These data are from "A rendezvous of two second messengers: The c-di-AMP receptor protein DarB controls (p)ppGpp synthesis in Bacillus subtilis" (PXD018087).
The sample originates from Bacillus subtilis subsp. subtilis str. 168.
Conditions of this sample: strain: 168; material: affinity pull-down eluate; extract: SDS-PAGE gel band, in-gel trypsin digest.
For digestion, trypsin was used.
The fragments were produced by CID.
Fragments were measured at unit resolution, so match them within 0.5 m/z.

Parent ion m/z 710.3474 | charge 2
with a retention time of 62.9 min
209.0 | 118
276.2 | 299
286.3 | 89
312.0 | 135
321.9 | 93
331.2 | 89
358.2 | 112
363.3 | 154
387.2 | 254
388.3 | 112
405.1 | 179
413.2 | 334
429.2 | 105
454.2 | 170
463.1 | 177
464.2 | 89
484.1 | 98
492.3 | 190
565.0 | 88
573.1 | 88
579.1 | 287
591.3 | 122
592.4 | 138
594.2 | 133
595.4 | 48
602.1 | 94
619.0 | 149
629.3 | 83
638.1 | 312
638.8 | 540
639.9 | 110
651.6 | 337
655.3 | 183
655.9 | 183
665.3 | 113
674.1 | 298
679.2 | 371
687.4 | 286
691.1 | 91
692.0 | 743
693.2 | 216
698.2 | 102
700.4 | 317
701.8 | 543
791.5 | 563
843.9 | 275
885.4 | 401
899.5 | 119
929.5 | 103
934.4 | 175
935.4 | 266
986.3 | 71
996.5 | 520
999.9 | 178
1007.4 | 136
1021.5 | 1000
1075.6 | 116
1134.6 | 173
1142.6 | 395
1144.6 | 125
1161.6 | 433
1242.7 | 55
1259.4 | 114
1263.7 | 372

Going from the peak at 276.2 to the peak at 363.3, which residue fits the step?
Delta = 87.1; match: serine (S) (residue mass 87.0).

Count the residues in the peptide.
It contains 13 residues.

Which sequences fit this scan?
GVEIDDSLVESEK [0.99]

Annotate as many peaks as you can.
276.2 (y2); 286.3 (b3); 363.3 (y3); 492.3 (y4); 591.3 (y5); 629.3 (b6); 687.4 (y6-NH3); 701.8 (precursor-H2O++); 791.5 (y7); 1021.5 (y9); 1134.6 (y10); 1144.6 (b11); 1263.7 (y11)

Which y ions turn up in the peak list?
y2, y3, y4, y5, y7, y9, y10 and y11.

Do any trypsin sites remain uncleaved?
None.

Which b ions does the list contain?
b3, b6 and b11.